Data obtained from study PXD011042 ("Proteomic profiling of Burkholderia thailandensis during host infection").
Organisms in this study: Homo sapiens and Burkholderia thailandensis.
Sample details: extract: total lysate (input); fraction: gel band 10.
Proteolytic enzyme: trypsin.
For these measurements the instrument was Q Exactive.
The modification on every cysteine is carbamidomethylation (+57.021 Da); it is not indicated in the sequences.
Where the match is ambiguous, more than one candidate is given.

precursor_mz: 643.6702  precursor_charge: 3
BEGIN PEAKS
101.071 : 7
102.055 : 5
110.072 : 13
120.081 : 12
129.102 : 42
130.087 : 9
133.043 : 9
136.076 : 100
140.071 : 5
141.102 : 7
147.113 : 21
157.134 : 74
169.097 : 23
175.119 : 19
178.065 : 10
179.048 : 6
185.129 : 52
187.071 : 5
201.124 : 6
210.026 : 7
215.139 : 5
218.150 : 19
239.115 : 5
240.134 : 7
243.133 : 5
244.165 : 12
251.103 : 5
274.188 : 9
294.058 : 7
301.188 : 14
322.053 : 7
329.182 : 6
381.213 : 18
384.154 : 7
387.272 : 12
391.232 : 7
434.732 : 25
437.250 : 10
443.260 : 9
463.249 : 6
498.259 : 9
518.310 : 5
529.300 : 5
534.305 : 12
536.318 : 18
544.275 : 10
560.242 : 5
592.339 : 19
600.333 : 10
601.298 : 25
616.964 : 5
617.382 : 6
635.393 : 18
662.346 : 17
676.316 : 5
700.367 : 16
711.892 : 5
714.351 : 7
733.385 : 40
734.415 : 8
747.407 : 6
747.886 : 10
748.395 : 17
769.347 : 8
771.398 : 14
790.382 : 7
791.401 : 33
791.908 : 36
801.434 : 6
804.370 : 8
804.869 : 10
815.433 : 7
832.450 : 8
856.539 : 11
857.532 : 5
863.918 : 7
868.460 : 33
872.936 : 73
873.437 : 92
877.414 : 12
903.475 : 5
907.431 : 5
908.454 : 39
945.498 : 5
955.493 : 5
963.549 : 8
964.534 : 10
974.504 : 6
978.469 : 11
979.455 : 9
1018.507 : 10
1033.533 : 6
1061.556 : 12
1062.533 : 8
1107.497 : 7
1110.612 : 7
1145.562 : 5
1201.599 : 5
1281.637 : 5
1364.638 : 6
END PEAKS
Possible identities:
1. LAYSGRPASASPAVGYYAK, 0.99
PTMs: none
Chemical formula: C88H133N23O26
Share of listed intensity explained: 57%
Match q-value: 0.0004
From protein: 2-oxoglutarate dehydrogenase E1 component (sucA, A0AAW9D6F2)
Residues: 909-927
Protein's organism: Burkholderia thailandensis
Observed mass: 1927.989 Da
Residues whose order the peaks leave open: G5-R6, P7-S9
Assignments:
y1-H2O	129.102
y1-NH3	130.087
Imm-Y	136.076
internal PA-CO	141.102
y1	147.113
a2	157.134
internal PA	169.097
b2	185.129
y2-NH3	201.124
y2	218.150
internal YS	251.103
y3	381.213
internal GYY	384.154
y8^2+	434.732
y4	544.275
y5	601.298
y6	700.367
y15^2+	747.886
y7	771.398
y16^2+	791.401
y16^2+ M+1	791.908
y17-H2O^2+	863.918
y8	868.460
y17^2+	872.936
y17^2+ M+1	873.437
b9	903.475
y18^2+	908.454
y9	955.493
b10	974.504
b11	1061.556
y13	1281.637